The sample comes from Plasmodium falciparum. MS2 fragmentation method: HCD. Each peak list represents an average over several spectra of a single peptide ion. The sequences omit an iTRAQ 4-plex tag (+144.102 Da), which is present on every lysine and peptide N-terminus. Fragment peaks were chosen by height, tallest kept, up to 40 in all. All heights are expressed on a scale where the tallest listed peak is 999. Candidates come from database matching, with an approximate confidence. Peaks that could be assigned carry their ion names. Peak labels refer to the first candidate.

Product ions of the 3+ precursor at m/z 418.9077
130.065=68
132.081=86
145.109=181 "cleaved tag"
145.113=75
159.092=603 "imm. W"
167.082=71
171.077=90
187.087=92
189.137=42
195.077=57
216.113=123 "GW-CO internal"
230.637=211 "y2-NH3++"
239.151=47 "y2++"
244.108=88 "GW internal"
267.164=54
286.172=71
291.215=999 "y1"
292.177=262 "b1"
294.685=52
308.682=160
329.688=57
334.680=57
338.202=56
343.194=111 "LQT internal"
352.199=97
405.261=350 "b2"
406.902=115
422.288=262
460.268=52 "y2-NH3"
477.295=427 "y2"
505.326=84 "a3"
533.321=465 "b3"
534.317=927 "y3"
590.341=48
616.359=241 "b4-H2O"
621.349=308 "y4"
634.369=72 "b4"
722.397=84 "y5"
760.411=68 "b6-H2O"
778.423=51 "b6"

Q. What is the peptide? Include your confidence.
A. FLQTSGWK
Match confidence: 99%

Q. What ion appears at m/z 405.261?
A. The identity of the m/z 405.261 peak is b2: the first 2 residues (FL), charge 1+.

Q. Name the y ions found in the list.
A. y1, y2, y3, y4 and y5.

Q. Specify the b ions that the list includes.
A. b1, b2, b3, b4 and b6.